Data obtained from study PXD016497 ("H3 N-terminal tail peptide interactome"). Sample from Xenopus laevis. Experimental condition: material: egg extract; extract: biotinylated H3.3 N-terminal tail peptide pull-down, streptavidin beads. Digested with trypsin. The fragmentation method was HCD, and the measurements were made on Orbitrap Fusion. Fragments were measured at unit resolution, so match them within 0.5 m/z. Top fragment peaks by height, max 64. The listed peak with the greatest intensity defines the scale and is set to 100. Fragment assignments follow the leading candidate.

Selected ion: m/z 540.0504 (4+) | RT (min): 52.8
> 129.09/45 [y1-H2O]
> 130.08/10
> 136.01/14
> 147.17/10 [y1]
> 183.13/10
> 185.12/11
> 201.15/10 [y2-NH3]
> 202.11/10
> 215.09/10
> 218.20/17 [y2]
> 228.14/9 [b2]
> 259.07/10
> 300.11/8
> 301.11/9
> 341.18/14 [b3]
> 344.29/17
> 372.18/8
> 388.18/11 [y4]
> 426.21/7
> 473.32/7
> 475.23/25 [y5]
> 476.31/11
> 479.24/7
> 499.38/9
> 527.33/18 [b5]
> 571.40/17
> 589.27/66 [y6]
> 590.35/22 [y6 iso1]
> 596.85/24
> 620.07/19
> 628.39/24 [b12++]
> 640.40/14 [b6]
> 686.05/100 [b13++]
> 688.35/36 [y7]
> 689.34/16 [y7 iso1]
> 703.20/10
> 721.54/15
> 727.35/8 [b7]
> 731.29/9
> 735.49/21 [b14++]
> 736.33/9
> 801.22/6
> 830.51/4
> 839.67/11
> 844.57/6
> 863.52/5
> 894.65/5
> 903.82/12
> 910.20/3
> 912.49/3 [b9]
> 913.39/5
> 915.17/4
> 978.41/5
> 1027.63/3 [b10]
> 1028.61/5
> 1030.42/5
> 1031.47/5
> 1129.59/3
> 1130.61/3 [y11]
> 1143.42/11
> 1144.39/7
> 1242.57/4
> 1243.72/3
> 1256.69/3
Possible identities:
1) KVIGELSGKDLDDVVNSGLAK, 0.99
PTMs: none
Mass error: +1.7 ppm
Explained intensity: 56%
Backbone bonds with an ion: 15 of 20
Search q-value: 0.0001
Stretches of unproven order: K1-V2, G4-E5, G8-K9, L11-D12, G18-L19